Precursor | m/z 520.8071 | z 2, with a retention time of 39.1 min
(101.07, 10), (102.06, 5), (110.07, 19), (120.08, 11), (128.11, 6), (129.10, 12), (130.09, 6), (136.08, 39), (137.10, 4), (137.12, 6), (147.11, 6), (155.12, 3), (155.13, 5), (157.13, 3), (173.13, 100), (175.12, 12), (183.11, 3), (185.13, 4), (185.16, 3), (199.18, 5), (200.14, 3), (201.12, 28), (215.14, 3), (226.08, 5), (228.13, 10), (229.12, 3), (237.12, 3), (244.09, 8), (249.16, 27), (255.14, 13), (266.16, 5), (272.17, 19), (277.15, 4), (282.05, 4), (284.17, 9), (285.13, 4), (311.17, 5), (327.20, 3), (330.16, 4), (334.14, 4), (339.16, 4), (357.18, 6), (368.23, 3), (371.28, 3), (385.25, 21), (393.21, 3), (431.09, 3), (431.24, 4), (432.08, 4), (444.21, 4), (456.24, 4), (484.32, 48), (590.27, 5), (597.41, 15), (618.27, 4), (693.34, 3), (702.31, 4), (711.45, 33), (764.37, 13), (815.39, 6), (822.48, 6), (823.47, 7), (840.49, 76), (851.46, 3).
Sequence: TVENIVLPR
Certainty: 99%
PTMs: none
Monoisotopic mass: 1039.6026 Da
Precursor mass error: -2.8 ppm
Cleavages seen: 7 of 8
Order not shown by the fragments: T1-V2
Annotation: 173.13 a2 | 840.49 y7 | 484.32 y4 | 711.45 y6 | 201.12 b2 | 385.25 y3 | 272.17 y2 | 597.41 y5 | 255.14 y2-NH3 | 175.12 y1 | 228.13 int. NI | 244.09 int. EN | 823.47 y7-NH3 | 357.18 int. ENI | 822.48 y7-H2O | 226.08 int. EN-H2O | 102.06 imm(E) | 444.21 b4 | 339.16 int. ENI-H2O | 456.24 int. VENI | 330.16 b3 | 368.23 y3-NH3 | 200.14 int. NI-CO | 229.12 int. VE | 183.11 b2-H2O | 327.20 int. NIV

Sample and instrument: The origin of the sample is Homo sapiens. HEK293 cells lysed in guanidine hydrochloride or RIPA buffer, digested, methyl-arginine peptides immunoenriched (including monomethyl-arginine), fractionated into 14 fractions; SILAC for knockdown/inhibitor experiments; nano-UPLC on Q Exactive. The sample: strain: HEK293; material: cells; extract: total proteome; method: SILAC labelling; fraction: 04. The sample was digested using trypsin. Which fragmentation method? HCD.